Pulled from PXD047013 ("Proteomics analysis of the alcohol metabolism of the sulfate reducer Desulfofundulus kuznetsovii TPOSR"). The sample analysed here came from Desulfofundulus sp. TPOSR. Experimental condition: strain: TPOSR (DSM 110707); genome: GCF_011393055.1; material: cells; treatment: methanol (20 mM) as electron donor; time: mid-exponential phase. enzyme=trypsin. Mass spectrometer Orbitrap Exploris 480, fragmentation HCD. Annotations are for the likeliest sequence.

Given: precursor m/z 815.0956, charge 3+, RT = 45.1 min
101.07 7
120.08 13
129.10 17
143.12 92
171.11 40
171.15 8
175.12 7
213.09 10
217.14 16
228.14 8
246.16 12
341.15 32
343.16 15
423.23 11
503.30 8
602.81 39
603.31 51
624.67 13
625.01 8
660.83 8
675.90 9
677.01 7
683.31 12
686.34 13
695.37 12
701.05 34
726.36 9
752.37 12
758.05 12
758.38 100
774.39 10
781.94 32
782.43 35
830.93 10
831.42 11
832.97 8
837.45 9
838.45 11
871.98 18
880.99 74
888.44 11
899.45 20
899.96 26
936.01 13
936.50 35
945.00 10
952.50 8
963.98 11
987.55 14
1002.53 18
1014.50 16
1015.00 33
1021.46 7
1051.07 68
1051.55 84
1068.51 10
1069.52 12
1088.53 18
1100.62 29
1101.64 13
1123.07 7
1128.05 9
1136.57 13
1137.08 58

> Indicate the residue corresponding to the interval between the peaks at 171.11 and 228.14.
The spacing comes out at 57.03. That corresponds to glycine (G), residue mass 57.02.

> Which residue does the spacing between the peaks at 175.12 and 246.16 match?
Difference 71.04, in line with alanine (A) (residue mass 71.04).

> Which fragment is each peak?
143.12: a2, 880.99: y15(2+), 1051.07: y18(2+), 1137.08: y20(2+), 171.11: b2, 936.50: y16-NH3(2+), 782.43: y13(2+) M+1, 781.94: y13(2+), 341.15: internal PDQ, 1100.62: y9, 1002.53: y17(2+), 871.98: y15-H2O(2+), 343.16: b4, 987.55: y8, 936.01: y16-H2O(2+), 246.16: y2, 683.31: b7, 945.00: y16(2+), 213.09: internal DP, 675.90: y11(2+), 228.14: b3, 503.30: y4, 101.07: imm Q, 175.12: y1

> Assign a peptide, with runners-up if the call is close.
GIGDPDQPTPDHIIEELIKEAR
P(correct): 99%

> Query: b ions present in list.
b2, b3, b4 and b7.